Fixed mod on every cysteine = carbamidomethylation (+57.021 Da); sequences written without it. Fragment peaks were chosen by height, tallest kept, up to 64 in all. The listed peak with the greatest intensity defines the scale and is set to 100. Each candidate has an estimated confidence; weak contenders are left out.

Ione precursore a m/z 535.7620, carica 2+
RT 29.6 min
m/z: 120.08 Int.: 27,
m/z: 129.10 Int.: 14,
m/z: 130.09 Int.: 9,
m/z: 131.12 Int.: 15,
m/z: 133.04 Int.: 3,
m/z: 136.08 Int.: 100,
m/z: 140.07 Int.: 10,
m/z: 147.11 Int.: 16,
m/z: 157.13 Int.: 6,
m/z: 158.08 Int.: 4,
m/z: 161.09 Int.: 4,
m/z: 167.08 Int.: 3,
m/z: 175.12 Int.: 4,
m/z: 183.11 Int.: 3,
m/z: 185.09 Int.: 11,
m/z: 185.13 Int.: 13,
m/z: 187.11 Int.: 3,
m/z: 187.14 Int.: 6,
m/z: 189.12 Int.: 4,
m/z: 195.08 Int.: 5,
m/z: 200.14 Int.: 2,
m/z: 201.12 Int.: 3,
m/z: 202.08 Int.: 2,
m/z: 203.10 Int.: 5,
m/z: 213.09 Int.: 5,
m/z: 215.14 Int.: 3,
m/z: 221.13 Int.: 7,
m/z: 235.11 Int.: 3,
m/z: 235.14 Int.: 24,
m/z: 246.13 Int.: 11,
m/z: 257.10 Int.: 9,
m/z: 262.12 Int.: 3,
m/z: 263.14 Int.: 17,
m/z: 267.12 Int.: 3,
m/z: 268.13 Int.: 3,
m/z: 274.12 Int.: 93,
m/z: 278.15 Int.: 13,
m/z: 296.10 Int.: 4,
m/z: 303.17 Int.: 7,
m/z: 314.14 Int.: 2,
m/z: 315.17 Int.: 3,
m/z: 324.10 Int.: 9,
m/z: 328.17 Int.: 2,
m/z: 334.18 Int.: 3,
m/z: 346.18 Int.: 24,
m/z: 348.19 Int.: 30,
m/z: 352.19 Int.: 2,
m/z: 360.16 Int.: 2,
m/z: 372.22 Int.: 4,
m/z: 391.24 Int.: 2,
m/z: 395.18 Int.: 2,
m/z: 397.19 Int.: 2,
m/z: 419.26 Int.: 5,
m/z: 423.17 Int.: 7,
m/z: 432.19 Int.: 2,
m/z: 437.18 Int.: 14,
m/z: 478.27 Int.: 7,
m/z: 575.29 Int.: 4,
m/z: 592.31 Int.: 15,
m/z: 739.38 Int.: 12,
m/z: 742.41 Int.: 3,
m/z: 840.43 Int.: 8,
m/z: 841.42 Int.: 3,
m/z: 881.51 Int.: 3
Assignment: ETTFNSIMK (99%)
Modifications: none
Calculated monoisotopic mass: 1069.5114 Da
Precursor error: -1.8 ppm
Explained intensity: 21%
Backbone bonds with an ion: 7 of 8
Fragment ions:
imm. F 120.08
y1 147.11
y5 592.31
y1-H2O 129.10
y2 278.15
y6 739.38
y1-NH3 130.09
y7 840.43
y4 478.27
b2-H2O 213.09
a2 203.10
y5-NH3 575.29
y3 391.24
b3-H2O 314.14

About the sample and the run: The sample was obtained from Homo sapiens. Proteolysis was carried out with trypsin. Instrument and fragmentation method: Orbitrap Exploris 240, HCD.